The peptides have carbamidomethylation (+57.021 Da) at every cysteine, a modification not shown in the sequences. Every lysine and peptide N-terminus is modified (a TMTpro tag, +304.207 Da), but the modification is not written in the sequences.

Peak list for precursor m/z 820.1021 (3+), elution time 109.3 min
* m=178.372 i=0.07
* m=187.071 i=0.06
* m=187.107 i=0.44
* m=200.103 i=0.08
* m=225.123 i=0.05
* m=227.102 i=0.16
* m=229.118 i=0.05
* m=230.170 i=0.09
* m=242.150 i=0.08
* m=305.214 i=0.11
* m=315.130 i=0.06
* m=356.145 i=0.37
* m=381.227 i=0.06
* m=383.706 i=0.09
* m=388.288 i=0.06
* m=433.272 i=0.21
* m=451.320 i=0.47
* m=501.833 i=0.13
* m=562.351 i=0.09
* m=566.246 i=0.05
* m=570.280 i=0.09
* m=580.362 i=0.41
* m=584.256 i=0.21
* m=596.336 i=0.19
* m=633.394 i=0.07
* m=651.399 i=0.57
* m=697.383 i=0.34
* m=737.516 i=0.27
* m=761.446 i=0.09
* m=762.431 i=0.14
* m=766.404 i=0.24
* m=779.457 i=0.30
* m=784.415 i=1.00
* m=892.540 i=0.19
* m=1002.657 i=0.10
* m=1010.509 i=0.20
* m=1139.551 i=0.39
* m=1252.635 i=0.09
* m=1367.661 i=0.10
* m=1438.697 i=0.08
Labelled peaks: y1 (451.320) | y2 (580.362) | y3 (651.399) | y4 (779.457) | y5 (892.540) | b1 (433.272) | b2 (596.336) | b3 (697.383) | b4 (784.415) | b6 (1010.509) | b7 (1139.551) | b8 (1252.635) | b9 (1367.661) | b10 (1438.697) | y2-H2O (562.351) | y3-H2O (633.394) | y4-H2O (761.446) | y4-NH3 (762.431) | y4-H2O++ (381.227) | b4-H2O (766.404) | int. DA (187.071) | int. AQ (200.103) | int. PE (227.102) | int. ID (229.118) | int. QL (242.150) | int. DAQ (315.130) | int. PEE (356.145) | int. PEEID (584.256) | tag ion (305.214)
Assignment: QYTSPEEIDAQLQAEK - firm
Molecular formula: C95[13C]14H174N22[15N]4O37; Mass error: -1.6 ppm; Explained intensity: 82%; Backbone bonds with an ion: 14 of 15; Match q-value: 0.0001; Organism: Mus musculus; Measured neutral mass: 2457.284 Da; Residues the ladder does not order: P5-E6

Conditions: Sample: Mus musculus. Pancreas ground under liquid nitrogen, lysed with SDC, S-trap tryptic digestion, TMTpro 16-plex labelling, Fe-NTA phosphopeptide enrichment, nanoLC Orbitrap Fusion Lumos with FAIMS, DDA hrMS2. Cleavage enzyme: trypsin. Spectra were acquired by HCD fragmentation; the instrument was Orbitrap Fusion Lumos.